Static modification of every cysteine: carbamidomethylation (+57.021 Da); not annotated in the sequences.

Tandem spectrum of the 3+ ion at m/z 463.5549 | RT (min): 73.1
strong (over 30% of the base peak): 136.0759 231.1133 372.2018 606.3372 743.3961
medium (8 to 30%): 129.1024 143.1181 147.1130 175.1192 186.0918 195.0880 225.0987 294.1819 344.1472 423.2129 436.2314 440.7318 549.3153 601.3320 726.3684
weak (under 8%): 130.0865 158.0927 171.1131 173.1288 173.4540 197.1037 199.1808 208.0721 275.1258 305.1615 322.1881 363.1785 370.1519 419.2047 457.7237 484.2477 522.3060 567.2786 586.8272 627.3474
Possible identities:
- [Gln->pyro-Glu]-QFYSHHGLNFR (high)
PTMs: cyclisation to pyroglutamate on the N-terminus | Precursor error: +0.5 ppm | Backbone bonds with an ion: 8 of 10 | Source protein: Penicillin-binding protein, 1A family (HMPREF0397_2079, D5RFU4) | Residues: 91-101 | Species: Fusobacterium nucleatum | Precursor neutral mass: 1387.643 Da | Order taken from the database: Q1-Y3
Labelled peaks:
* 136.0759 = immonium Y
* 143.1181 = int GL-28
* 158.0927 = y1-17
* 171.1131 = int GL
* 175.1192 = y1
* 195.0880 = int HG
* 197.1037 = int SH-28
* 225.0987 = int SH
* 231.1133 = a2
* 275.1258 = int HH
* 305.1615 = y2-17
* 322.1881 = y2
* 372.2018 = y6(2+)
* 419.2047 = y3-17
* 436.2314 = y3
* 440.7318 = y7(2+)
* 484.2477 = y8(2+)
* 549.3153 = y4
* 606.3372 = y5
* 726.3684 = y6-17
* 743.3961 = y6

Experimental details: The sample was taken from Fusobacterium nucleatum subsp. nucleatum ATCC 23726. Experimental condition: strain: ATCC 23726; material: cells; genome: NZ_CP028109.1. For digestion, trypsin was used. Precursors were fragmented using HCD; instrument: Orbitrap Fusion.